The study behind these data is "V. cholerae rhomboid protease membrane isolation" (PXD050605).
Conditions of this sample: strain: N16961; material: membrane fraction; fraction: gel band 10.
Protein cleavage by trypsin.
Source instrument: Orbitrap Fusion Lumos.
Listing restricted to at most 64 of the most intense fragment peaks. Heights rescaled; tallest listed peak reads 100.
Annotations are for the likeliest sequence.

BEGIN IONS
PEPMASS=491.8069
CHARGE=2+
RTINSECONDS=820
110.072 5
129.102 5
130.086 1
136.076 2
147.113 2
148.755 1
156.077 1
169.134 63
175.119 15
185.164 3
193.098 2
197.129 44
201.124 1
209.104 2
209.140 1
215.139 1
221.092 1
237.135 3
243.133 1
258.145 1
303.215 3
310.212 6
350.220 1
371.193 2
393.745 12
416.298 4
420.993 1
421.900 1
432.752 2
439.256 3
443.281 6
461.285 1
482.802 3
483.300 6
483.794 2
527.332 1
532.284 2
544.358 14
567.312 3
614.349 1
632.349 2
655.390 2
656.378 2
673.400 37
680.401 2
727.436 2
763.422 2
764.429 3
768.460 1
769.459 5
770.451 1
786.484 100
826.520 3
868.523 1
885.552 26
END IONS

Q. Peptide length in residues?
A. Number of residues: 8.

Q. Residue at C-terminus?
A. Arginine, symbol R.

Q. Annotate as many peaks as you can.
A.
175.119 y1
303.215 y2
416.298 y3
544.358 y4
673.400 y5
786.484 y6
393.745 y6++
885.552 y7
443.281 y7++
197.129 b2
310.212 b3
439.256 b4
567.312 b5
680.401 b6
527.332 y4-NH3
655.390 y5-H2O
656.378 y5-NH3
769.459 y6-NH3
868.523 y7-NH3
169.134 a2
482.802 prec-H2O++
215.139 internal-IE-CO
243.133 internal-IE
371.193 internal-IEQ

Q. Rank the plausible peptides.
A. PVIEQIKR
Conf.: 99%

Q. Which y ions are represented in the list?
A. y1, y2, y3, y4, y5, y6 and y7.

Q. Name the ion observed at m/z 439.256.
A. m/z: 439.256 | Ion: b4 | Description: the first 4 residues (PVIE), charge 1+

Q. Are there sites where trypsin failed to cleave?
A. Yes: after K7 (1 in all).

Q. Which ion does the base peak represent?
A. At m/z 786.484: y6, corresponding to the last 6 residues (IEQIKR), charge 1+.